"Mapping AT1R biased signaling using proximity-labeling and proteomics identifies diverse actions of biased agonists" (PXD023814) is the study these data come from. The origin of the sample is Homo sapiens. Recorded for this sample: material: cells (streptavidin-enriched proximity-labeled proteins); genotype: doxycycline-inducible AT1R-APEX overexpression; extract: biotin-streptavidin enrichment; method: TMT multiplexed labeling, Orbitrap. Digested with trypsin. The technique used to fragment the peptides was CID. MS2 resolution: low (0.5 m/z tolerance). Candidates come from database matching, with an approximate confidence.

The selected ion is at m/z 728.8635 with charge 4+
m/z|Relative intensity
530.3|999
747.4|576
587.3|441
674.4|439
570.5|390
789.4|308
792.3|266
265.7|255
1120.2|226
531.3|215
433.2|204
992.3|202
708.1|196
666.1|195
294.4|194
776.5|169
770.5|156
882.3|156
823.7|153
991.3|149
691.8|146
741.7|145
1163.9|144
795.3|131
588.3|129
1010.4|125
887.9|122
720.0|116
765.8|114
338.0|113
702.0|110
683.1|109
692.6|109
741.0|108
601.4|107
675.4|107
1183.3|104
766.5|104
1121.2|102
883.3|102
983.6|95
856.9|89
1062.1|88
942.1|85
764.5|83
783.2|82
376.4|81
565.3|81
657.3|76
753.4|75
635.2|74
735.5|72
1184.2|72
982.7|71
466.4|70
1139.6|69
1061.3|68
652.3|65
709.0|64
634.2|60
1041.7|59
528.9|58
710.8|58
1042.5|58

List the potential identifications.
(tmt)-TYASTEQEQDAEENGVTGVSGPGK(tmt) [90%]

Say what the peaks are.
{"265.7": "y3++", "433.2": "y2", "530.3": "y3", "531.3": "y3 iso1", "565.3": "b3", "570.5": "b8++", "587.3": "y4", "588.3": "y4 iso1", "601.4": "y11++", "652.3": "b4", "666.1": "y12++", "674.4": "y5", "675.4": "y5 iso1", "735.5": "b5-H2O", "753.4": "b5", "765.8": "y14++", "792.3": "b12++", "882.3": "b6", "883.3": "b6 iso1", "887.9": "y16++", "942.1": "b15++", "991.3": "b16++", "1010.4": "b7", "1120.2": "b19++", "1139.6": "b8"}

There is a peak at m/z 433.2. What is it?
m/z: 433.2 | Ion: y2 | Description: the last 2 residues (GK), charge 1+